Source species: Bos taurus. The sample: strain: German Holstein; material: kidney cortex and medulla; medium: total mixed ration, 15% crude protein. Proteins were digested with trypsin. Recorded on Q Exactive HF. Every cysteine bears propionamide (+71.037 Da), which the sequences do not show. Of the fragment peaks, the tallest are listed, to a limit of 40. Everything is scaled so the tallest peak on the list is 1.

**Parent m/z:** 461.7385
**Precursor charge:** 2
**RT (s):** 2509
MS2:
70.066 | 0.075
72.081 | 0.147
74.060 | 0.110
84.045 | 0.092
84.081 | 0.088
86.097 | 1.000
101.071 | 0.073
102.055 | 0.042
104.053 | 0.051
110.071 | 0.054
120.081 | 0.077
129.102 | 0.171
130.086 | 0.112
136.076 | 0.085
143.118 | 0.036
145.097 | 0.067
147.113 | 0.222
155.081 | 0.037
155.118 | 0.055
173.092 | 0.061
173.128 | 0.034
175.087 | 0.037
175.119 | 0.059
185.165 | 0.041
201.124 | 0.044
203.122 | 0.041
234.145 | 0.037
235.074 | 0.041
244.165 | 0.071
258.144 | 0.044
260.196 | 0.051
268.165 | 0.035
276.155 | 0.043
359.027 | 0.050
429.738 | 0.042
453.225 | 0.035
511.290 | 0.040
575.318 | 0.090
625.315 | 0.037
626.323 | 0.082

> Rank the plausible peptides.
M(+15.99)SIIWEK
Posterior probability: 95%
Also possible: -

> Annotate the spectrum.
84.045 imm. E-18, 84.081 imm. K-17, 86.097 imm. L/I, 102.055 imm. E, 104.053 imm. M, 129.102 y1-18, 130.086 y1-17, 147.113 y1, 173.128 internal-SI-28, 201.124 internal-SI, 235.074 b2, 258.144 y2-18, 276.155 y2, 429.738 parent-64^2, 453.225 parent-17^2, 575.318 y4

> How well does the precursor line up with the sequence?
We calculate m/z 461.7388, so the error is -0.6 ppm.

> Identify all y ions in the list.
y1, y2 and y4.

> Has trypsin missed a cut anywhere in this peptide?
Zero.

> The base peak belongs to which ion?
The ion at m/z 86.097 is imm. L/I, corresponding to the immonium ion of leucine or isoleucine.